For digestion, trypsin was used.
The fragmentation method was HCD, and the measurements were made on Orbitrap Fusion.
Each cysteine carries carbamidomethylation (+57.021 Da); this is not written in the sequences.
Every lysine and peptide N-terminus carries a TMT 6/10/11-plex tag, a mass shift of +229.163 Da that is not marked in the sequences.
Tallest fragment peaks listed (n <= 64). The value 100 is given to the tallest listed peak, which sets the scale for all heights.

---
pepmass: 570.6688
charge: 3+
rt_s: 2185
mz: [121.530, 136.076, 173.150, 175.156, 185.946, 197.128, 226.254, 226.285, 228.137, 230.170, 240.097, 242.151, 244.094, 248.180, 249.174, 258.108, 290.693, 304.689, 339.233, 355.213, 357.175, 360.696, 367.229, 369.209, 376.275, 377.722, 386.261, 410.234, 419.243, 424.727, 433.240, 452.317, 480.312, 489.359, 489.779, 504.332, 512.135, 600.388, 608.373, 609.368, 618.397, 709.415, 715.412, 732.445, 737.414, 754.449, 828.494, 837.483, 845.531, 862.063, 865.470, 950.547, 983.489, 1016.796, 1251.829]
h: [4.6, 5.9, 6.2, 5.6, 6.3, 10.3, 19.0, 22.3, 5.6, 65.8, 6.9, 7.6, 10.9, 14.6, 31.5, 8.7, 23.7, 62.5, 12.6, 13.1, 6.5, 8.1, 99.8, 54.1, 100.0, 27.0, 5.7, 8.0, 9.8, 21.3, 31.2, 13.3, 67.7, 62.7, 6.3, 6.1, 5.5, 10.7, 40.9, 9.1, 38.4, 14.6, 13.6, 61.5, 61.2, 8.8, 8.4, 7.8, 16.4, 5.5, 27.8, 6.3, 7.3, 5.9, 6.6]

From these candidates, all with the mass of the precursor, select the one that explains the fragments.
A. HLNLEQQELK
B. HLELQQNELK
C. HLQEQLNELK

Choice C (HLQEQLNELK). The counts of b and y ions that match are 5 for A, 8 for B and 14 for C.

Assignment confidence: 0.99
Interpreted peaks: y1 (376.275); b1 (367.229); b2 (480.312); whole tag (230.170); y2 (489.359); b3^2+ (304.689); y4 (732.445); b4 (737.414); b4^2+ (369.209); b3 (608.373); y3 (618.397); b5^2+ (433.240); b5 (865.470); b5-17^2+ (424.727); y5 (845.531); a4 (709.415); y4-17 (715.412); a2 (452.317); a1 (339.233); int. NE (244.094); y3-18 (600.388); int. QE (258.108); y5-17 (828.494); b4-17^2+ (360.696); int. LQ (242.151); int. QE-18 (240.097); int. LNE (357.175); b6^2+ (489.779)